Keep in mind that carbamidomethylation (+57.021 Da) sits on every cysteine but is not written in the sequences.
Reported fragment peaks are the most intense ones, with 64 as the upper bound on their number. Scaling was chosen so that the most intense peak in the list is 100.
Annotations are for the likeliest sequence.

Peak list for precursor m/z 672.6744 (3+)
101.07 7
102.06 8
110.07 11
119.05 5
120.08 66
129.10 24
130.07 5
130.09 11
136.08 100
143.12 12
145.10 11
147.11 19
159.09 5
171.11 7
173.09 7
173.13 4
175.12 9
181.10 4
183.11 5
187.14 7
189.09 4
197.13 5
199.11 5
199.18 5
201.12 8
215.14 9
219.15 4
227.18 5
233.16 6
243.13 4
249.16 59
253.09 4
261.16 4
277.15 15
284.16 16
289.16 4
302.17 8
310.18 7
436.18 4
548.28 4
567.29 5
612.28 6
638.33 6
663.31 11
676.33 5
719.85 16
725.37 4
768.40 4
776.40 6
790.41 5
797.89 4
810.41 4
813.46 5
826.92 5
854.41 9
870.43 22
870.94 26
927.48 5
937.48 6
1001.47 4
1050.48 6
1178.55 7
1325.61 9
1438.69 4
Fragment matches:
y(1)	147.11
y(3)	436.18
y(8)	1050.48
y(9)	1178.55
y(10)	1325.61
y(10) 2+	663.31
y(11)	1438.69
y(11) 2+	719.85
y(12) 2+	776.40
y(13) 2+	826.92
y(14) 2+	870.43
b(2)	277.15
b(14) 2+	870.94
y(1)-H2O	129.10
y(1)-NH3	130.09
a(2)	249.16
LS-CO internal	173.13
LS-H2O internal	183.11
TI-CO internal	187.14
ST internal	189.09
TI-H2O internal	197.13
IL-CO internal	199.18
LS internal	201.12
TI internal	215.14
IL internal	227.18
LF-CO internal	233.16
LF internal	261.16
LST-H2O internal	284.16
LST internal	302.17
imm. Q	101.07
imm. E	102.06
imm. F	120.08
imm. Y	136.08
Hits:
1. YLSTILFQSIREECEK (confidence 99%)
Modifications: only the fixed ones
Molecular formula: C89H142N22O29S
Theoretical neutral mass: 2015.0034 Da
Matched intensity: 74%
Bond coverage: 10 of 15
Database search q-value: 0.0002
Precursor neutral mass: 2015.001 Da

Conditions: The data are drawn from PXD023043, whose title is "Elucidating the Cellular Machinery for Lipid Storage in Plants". This sample is of Nicotiana benthamiana origin. Conditions of this sample: material: leaf GFP affinity capture eluate; extract: GFP-Trap pull-down, in-gel trypsin digest. The proteins were cleaved with trypsin. The mass spectrometer used for acquisition was Q Exactive.